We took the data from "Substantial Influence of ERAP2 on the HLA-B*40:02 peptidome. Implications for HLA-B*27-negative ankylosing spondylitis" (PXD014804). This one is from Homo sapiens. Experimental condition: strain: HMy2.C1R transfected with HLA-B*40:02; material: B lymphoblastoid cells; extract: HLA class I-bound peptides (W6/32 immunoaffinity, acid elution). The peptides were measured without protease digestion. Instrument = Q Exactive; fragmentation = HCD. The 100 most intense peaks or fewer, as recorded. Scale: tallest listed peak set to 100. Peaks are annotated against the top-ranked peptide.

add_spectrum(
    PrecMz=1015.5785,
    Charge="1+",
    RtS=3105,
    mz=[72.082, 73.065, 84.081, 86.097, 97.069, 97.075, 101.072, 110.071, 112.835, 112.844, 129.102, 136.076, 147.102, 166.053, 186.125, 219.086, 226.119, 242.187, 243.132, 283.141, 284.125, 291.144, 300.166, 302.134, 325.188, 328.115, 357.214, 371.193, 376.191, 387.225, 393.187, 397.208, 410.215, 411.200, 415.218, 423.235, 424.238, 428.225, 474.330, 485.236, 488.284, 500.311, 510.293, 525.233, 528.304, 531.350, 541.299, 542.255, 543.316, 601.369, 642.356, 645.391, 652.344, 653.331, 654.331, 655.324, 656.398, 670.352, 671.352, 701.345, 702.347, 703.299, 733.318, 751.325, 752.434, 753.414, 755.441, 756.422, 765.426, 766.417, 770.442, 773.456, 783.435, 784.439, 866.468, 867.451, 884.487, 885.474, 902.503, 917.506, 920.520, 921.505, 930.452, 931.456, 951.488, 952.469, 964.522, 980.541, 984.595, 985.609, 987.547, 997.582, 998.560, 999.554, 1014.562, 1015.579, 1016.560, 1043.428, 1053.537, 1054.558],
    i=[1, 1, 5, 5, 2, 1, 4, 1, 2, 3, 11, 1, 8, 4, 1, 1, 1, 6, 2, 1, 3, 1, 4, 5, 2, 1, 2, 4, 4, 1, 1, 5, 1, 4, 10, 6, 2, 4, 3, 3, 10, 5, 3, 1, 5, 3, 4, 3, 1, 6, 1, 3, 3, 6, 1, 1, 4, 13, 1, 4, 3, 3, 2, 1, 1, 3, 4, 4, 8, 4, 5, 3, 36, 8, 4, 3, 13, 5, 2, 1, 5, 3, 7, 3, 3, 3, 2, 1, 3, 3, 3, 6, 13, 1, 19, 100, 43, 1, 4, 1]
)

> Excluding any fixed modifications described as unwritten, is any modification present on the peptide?
No.

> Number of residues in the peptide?
9 residues.

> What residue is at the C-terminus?
Leucine or isoleucine, L/I.

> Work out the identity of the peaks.
y4 at 474.330 | y5 at 531.350 | y6 at 645.391 | y7 at 773.456 | y8 at 902.503 | b2 at 243.132 | b3 at 371.193 | b4 at 485.236 | b5 at 542.255 | b6 at 670.352 | b7 at 783.435 | b8 at 884.487 | y7-H2O at 755.441 | y7-NH3 at 756.422 | y8-NH3 at 885.474 | b5-NH3 at 525.233 | b6-H2O at 652.344 | b6-NH3 at 653.331 | b7-H2O at 765.426 | b7-NH3 at 766.417 | b8-H2O at 866.468 | b8-NH3 at 867.451 | a6 at 642.356 | parent-H2O at 997.582 | parent-NH3 at 998.560 | parent at 1015.579 | internal GK at 186.125 | internal KI at 242.187 | internal NGK at 300.166 | internal QNGK at 428.225 | immonium K-NH3 at 84.081 | immonium L/I at 86.097 | immonium Q at 101.072 | b6-NH3 isotope at 654.331 | b6 isotope at 671.352 | b7 isotope at 784.439

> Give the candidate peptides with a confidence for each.
LEQNGKITL
How sure: near certain
Close rivals: -